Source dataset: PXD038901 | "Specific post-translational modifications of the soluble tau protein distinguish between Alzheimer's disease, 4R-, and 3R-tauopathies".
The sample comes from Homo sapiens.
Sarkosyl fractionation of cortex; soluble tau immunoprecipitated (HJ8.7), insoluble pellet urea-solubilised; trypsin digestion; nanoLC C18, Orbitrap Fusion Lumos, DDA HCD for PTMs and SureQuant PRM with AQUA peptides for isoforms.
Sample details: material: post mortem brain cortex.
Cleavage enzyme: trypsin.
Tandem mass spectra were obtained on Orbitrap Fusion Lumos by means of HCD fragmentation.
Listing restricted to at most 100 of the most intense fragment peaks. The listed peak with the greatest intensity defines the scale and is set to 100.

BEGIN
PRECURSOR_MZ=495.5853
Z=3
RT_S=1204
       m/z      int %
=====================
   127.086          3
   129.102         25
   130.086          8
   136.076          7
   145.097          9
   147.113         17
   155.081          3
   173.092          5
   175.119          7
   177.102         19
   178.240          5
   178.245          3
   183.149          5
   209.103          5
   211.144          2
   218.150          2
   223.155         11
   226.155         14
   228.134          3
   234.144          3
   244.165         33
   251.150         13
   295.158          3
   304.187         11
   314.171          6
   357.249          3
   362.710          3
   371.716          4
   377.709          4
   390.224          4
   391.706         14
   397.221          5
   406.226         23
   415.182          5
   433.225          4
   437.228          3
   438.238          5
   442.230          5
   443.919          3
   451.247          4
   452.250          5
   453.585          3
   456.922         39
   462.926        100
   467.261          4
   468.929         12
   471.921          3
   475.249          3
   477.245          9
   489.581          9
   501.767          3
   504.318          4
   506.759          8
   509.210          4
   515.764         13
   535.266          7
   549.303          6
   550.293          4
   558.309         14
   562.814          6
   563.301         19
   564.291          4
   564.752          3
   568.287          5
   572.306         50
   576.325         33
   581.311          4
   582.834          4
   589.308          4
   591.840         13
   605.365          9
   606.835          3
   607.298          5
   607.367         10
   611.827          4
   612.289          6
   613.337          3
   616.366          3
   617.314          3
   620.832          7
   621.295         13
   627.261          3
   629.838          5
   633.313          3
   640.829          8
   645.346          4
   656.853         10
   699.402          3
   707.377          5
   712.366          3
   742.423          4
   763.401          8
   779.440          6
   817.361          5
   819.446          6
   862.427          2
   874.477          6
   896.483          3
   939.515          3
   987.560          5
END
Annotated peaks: 147.113 [y1 +K], 244.165 [y2 +P], 357.249 [y3 +L], 504.318 [y4 +F], 605.365 [y5 +T], 742.423 [y6 +H], 371.716 [y6^2], 640.829 [y10^2], 576.325 [b5], 564.752 [b9^2], 621.295 [b10^2 +L], 129.102 [y1-H2O], 130.086 [y1-NH3], 226.155 [y2-H2O], 362.710 [y6-H2O^2], 406.226 [y7-H3PO4^2], 591.840 [y10-H3PO4^2], 558.309 [b5-H2O], 645.346 [b6-H3PO4], 391.706 [b7-H3PO4^2], 442.230 [b8-H3PO4^2], 515.764 [b9-H3PO4^2], 572.306 [b10-H3PO4^2], 612.289 [b10-H2O^2], 620.832 [b11-H3PO4^2], 177.102 [a2], 462.926 [prec-H3PO4^3], 489.581 [prec-H2O^3], 183.149 [int LP-CO], 211.144 [int LP]
Sequence: GFSRKS(ph)HTFLPK
Estimated confidence: favoured
Runners-up: GFS(ph)RKSHTFLPK (outside chance)
Protein: 2',3'-cyclic-nucleotide 3'-phosphodiesterase (CNP, P09543)
Residues: 4-15